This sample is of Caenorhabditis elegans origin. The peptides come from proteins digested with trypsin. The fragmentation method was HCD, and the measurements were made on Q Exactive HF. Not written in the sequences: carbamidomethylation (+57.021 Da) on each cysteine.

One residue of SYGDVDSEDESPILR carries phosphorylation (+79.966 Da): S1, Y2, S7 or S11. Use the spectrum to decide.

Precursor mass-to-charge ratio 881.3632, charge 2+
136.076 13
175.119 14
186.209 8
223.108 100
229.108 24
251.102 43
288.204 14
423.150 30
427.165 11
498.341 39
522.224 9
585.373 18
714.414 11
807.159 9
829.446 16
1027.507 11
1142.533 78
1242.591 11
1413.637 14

y5 at 585.373, y6 at 714.414 and y7 at 829.446: consistent with S7, not with S11. Modification at S7 explains b2 at 251.102, b4 at 423.150 and b5 at 522.224; modification at Y2 does not. The signal assigned to b2 at 251.102, b4 at 423.150 and b5 at 522.224 is compatible with S7 and not with S1. Modification site S7, peptide SYGDVDS[+79.9663]EDESPILR.

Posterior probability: 99%
Assignments: 136.08 imm Y | 175.12 y1 | 223.11 a2 | 251.10 b2 | 288.20 y2 | 423.15 b4 | 498.34 y4 | 522.22 b5 | 585.37 y5 | 714.41 y6 | 829.45 y7 | 1027.51 y9-H3PO4 | 1142.53 y10-H3PO4 | 1413.64 y13-H3PO4